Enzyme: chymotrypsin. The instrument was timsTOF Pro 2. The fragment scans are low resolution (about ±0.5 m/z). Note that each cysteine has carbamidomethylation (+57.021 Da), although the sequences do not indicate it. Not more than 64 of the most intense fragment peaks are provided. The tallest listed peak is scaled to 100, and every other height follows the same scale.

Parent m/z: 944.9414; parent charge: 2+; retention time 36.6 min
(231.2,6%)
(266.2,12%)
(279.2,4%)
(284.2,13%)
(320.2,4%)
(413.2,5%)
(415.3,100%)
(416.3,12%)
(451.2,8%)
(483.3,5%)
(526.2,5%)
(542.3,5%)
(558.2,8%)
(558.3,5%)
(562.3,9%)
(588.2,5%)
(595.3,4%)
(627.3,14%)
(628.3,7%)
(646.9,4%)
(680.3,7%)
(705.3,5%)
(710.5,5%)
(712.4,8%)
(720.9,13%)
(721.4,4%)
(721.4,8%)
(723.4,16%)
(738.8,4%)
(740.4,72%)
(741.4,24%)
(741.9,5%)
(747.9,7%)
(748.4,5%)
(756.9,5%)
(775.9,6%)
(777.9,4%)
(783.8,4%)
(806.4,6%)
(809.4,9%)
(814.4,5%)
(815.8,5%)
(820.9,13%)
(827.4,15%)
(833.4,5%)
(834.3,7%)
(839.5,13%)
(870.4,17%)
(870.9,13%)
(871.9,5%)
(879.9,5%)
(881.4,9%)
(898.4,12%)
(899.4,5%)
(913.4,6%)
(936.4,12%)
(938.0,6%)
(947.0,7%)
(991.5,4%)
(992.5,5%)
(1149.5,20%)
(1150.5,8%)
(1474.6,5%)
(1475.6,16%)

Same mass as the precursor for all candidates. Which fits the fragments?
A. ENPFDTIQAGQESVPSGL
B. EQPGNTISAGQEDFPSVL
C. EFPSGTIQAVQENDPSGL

The answer is B, EQPGNTISAGQEDFPSVL. Tally of matched b and y ions: 0 for A, 12 for B and 0 for C.

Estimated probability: 90%
Peak assignments:
231.2 → y2
415.3 → y4
562.3 → y5
806.4 → y7
991.5 → y9
1149.5 → y11
526.2 → b5
627.3 → b6
740.4 → b7
827.4 → b8
898.4 → b9
1474.6 → b14
723.4 → b7-NH3
809.4 → b8-H2O
881.4 → b9-NH3
712.4 → a7
870.4 → a9
416.3 → y4 13C
628.3 → b6 13C
741.4 → b7 13C
899.4 → b9 13C
1150.5 → y11 13C